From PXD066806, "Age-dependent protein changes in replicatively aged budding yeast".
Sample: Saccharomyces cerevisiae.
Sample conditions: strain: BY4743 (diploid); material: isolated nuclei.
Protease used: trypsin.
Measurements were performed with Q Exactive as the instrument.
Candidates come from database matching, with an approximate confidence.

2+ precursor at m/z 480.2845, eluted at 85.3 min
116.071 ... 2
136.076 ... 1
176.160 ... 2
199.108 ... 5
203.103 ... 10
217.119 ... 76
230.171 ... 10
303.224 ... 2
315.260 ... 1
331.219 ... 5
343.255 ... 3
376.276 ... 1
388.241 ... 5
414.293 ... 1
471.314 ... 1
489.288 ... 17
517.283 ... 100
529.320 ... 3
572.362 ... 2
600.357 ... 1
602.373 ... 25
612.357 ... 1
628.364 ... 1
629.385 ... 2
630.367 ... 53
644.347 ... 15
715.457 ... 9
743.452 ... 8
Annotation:
mz,ion
217.119,y2+ +PT
517.283,b3+ +[TMT6plex]-ESA
630.367,b4+ +L
743.452,b5+ +L
199.108,y2-H2O+
612.357,b4-H2O+
331.219,a1+
489.288,a3+
602.373,a4+
715.457,a5+
230.171,tag ion
Suggested sequence: [TMT6plex]-ESALLPT (75%) or something else (25%)
Neutral mass: 958.554 Da